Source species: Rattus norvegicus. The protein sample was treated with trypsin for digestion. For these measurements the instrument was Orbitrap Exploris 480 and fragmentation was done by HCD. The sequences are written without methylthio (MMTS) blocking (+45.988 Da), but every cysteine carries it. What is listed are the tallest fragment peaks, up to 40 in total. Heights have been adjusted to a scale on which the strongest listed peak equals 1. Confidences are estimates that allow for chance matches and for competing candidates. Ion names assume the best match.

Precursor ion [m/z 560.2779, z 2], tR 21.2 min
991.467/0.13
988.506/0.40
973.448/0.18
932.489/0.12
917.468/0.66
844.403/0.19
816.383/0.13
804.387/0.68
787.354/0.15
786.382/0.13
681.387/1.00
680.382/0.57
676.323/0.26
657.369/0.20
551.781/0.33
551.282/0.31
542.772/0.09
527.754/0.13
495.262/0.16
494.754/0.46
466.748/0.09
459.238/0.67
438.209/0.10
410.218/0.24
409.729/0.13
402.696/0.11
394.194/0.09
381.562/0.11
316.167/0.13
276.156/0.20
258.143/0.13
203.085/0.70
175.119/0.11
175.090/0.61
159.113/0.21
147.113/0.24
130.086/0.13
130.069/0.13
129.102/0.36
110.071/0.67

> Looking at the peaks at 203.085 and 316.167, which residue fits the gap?
Between the peaks lies a gap of 113.082, matching leucine or isoleucine (L/I), for which the residue mass is 113.084.

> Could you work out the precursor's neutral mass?
1118.541 Da, the result of (m/z minus 1.00728) times 2.

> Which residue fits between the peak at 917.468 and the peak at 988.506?
The observed gap, 71.038, agrees with the residue mass of alanine (A), 71.037.

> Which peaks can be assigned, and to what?
| m/z | ion |
|---|---|
| 129.102 | y1-H2O |
| 130.086 | y1-NH3 |
| 147.113 | y1 |
| 175.090 | a2 |
| 203.085 | b2 |
| 258.143 | y2-H2O |
| 276.156 | y2 |
| 316.167 | b3 |
| 402.696 | y6^2 |
| 459.238 | y7^2 |
| 494.754 | y8^2 |
| 676.323 | y5 |
| 786.382 | y6-H2O |
| 787.354 | y6-NH3 |
| 804.387 | y6 |
| 844.403 | b7 |
| 917.468 | y7 |
| 973.448 | b8 |
| 988.506 | y8 |

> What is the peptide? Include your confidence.
MALQDREEK 0.99

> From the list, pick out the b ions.
b2, b3, b7 and b8.

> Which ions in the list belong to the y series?
y1, y2, y5, y6, y7 and y8.